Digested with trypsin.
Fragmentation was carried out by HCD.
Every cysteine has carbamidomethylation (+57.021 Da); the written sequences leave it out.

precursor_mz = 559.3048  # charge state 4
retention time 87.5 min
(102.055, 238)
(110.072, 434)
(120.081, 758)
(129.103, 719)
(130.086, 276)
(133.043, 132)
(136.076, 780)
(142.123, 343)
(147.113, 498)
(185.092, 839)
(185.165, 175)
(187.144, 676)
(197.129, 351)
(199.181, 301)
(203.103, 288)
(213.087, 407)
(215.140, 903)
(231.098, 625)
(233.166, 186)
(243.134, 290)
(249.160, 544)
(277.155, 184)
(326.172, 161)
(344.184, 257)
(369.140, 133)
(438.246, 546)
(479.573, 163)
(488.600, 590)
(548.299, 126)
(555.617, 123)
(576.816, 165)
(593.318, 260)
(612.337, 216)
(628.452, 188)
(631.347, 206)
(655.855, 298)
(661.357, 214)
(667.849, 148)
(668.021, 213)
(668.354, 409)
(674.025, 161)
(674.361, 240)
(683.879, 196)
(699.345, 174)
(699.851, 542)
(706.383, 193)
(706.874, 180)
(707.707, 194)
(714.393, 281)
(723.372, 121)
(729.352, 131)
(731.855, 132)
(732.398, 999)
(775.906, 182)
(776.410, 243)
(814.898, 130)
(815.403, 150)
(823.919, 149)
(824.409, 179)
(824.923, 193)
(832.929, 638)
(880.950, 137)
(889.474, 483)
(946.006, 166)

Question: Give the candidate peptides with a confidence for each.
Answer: LTEIINTQHENVKYLPGHK (near certain)

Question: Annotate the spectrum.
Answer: 102.055 = imm. E | 110.072 = imm. H | 129.103 = y(1)-18 | 130.086 = y(1)-17 | 136.076 = imm. Y | 147.113 = y(1) | 187.144 = a(2) | 197.129 = b(2)-18 | 215.140 = b(2) | 326.172 = b(3)-18 | 344.184 = b(3) | 438.246 = y(4) | 555.617 = y(14)(3+) | 593.318 = y(15)(3+) | 661.357 = y(11)(2+) | 674.025 = y(17)(3+) | 674.361 = y(17)(3+) isotope | 707.707 = y(18)(3+) | 714.393 = y(6) | 775.906 = y(13)(2+) | 776.410 = y(13)(2+) isotope | 823.919 = y(14)-18(2+) | 824.409 = y(14)-17(2+) | 832.929 = y(14)(2+) | 880.950 = y(15)-17(2+) | 889.474 = y(15)(2+) | 946.006 = y(16)(2+)